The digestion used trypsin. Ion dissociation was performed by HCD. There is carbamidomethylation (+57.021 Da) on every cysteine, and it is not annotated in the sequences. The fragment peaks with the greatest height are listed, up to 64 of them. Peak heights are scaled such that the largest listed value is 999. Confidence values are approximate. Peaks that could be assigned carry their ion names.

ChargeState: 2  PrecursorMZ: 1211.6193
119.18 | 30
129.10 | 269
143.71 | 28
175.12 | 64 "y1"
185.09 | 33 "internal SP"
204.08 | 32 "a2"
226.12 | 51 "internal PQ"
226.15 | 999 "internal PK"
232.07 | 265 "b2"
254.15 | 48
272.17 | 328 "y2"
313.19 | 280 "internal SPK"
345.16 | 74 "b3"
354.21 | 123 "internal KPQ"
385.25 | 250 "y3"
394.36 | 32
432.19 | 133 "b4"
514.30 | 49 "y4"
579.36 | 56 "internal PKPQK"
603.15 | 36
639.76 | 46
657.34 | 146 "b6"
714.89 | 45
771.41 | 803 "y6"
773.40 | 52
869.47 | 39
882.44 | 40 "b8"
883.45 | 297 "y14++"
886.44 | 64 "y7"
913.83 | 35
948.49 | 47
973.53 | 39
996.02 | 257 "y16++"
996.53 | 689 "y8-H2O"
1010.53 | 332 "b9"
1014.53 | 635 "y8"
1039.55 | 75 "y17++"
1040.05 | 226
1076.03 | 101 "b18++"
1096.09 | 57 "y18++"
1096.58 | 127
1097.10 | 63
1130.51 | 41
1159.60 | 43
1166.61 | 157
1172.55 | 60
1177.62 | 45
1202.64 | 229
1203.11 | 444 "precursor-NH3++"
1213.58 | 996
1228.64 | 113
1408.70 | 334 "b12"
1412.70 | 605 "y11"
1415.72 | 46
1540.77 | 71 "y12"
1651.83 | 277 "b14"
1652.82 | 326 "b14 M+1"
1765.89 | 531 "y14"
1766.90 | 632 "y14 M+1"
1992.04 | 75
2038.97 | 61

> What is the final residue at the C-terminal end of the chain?
Arginine, i.e. R.

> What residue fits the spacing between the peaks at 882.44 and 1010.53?
Here the gap is 128.09, a match for lysine (K) with its residue mass of 128.09.

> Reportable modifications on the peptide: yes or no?
No, none.

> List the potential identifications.
ACISPKPQKPWDKDAWEIPR (confident, 99%)